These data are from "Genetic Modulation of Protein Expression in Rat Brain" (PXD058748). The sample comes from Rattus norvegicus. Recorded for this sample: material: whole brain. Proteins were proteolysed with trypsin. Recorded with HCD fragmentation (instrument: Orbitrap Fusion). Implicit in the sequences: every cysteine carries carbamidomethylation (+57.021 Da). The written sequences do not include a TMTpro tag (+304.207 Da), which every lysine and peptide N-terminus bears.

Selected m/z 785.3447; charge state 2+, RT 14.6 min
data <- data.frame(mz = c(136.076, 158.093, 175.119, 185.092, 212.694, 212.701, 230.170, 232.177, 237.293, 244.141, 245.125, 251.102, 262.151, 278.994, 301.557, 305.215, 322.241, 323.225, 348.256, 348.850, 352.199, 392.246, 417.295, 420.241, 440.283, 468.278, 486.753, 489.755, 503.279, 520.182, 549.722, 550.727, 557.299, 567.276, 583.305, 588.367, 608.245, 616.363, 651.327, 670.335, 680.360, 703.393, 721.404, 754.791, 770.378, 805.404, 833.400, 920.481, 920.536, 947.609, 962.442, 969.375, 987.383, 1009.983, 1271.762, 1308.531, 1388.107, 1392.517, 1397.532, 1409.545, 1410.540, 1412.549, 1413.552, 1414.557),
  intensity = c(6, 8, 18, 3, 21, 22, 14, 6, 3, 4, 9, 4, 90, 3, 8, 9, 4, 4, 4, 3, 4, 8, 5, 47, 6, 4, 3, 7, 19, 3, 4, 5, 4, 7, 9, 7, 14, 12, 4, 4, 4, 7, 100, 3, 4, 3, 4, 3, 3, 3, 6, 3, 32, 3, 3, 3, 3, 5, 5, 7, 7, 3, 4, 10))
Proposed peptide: YDSYEACDSR 99%
PTMs: only the fixed ones
Molecular formula: C59[13C]7H97N15[15N]2O25S
Error: +0.7 ppm
Bond coverage: 7 of 9
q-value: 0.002
From protein: A kinase (PRKA) anchor protein 8-like (Akap8l, A0A9K3Y6N0)
Protein's organism: Rattus norvegicus
Assignments:
imm. Y: 136.076
y1-NH3: 158.093
y1: 175.119
y2-H2O: 244.141
y2-NH3: 245.125
y2: 262.151
tag ion: 305.215
a1: 440.283
b1: 468.278
y4-NH3: 520.182
b2: 583.305
y5: 608.245
b3: 670.335
a4: 805.404
b4: 833.400
b5: 962.442
y8-H2O: 969.375
y8: 987.383
b8: 1308.531